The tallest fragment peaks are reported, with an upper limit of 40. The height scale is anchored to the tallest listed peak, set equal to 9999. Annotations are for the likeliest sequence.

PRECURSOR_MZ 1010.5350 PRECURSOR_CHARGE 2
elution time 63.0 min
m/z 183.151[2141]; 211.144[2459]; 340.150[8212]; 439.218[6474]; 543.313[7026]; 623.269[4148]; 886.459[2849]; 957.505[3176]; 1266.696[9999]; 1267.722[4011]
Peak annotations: 543.313 y5; 886.459 y9; 957.505 y10; 1266.696 y13; 340.150 b3; 439.218 b4; 623.269 b6-H2O; 183.151 LP-CO internal; 211.144 LP internal
ID: [-17.0265]-QVEVDSLPIVAGQSAPDIAK
Certainty: probable
Mods: cyclisation to pyroglutamate on the N-terminus; Formula: C89H146N22O31; Theoretical neutral mass: 2019.0524 Da; Share of listed intensity explained: 92%; Bond coverage: 6 of 19; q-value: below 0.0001; Precursor neutral mass: 2019.055 Da

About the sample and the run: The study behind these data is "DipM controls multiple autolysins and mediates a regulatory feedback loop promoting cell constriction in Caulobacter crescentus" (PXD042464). Species of origin: Caulobacter vibrioides. Conditions of this sample: strain: NA1000 derivative; material: cells; extract: anti-FLAG co-immunoprecipitation after formaldehyde crosslinking. The sample was digested using trypsin. Mass spectrometer: Q Exactive Plus. Fragmentation method: HCD.